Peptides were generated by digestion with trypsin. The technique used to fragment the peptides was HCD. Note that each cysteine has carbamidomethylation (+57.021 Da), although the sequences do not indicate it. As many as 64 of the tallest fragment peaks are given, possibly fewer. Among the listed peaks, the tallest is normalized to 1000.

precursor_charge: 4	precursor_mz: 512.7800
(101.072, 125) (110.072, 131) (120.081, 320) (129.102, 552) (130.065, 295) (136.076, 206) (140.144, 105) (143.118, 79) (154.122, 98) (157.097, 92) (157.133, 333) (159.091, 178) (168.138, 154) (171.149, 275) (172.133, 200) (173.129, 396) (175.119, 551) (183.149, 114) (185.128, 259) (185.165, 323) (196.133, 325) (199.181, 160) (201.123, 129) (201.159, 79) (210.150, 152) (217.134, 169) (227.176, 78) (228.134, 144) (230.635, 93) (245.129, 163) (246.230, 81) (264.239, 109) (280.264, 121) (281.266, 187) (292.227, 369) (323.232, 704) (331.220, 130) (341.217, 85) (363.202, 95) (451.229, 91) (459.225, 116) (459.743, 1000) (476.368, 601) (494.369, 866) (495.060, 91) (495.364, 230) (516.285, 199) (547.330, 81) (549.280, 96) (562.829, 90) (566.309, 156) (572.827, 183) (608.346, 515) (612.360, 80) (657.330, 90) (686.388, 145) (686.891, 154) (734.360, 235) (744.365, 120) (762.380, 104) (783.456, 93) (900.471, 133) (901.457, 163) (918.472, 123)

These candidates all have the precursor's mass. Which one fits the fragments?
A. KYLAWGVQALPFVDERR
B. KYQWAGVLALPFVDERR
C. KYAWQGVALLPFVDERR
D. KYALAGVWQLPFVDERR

C; KYAWQGVALLPFVDERR. b and y ions matched: 6 for A, 9 for B, 12 for C and 8 for D.

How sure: fairly confident
Interpreted peaks: 175.119 [y_1] | 331.220 [y_2] | 230.635 [y_3 2+] | 918.472 [y_7] | 459.743 [y_7 2+] | 516.285 [y_8 2+] | 572.827 [y_9 2+] | 608.346 [y_10 2+] | 686.388 [y_12 2+] | 363.202 [b_3] | 549.280 [b_4] | 734.360 [b_6] | 657.330 [y_5-NH3] | 900.471 [y_7-H2O] | 901.457 [y_7-NH3] | 451.229 [y_7-NH3 2+] | 228.134 [int(GVA)] | 341.217 [int(GVAL)] | 459.225 [int(PFVD)] | 744.365 [int(PFVDER)] | 101.072 [immonium Q] | 120.081 [immonium F] | 136.076 [immonium Y] | 159.091 [immonium W] | 686.891 [y_12 2+ isotope]